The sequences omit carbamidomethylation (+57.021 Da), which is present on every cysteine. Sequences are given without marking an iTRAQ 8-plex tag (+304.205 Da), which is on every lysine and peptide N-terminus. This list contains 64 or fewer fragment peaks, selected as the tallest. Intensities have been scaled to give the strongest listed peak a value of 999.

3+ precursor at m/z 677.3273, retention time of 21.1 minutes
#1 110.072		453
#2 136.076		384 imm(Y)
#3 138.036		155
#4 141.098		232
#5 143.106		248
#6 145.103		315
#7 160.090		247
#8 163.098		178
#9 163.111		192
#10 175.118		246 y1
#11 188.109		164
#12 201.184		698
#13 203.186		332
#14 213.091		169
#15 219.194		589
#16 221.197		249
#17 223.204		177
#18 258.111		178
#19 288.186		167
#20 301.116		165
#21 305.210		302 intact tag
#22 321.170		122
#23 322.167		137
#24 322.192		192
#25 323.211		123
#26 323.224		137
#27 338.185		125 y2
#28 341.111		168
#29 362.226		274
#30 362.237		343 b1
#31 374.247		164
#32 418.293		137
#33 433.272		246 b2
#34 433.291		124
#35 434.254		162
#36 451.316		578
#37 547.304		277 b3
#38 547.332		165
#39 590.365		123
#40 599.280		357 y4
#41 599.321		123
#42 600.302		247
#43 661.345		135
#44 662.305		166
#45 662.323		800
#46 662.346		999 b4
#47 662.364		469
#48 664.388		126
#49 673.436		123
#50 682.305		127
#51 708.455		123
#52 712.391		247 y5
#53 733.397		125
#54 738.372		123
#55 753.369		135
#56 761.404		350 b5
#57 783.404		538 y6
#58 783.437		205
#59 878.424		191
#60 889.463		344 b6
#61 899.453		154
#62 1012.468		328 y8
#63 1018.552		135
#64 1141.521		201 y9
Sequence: GANDVQENDAIFNYR
Posterior probability: 0.99
Alternatives: none
Theoretical neutral mass: 2028.9808 Da; Precursor mass error: -10.2 ppm; Share of listed intensity explained: 32%; Cleavages seen: 12 of 14; Order taken from the database: N8-D9, F12-N13

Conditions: Sample organism: Arachis hypogaea. enzyme=trypsin. Measurements were performed with TripleTOF 5600 as the instrument.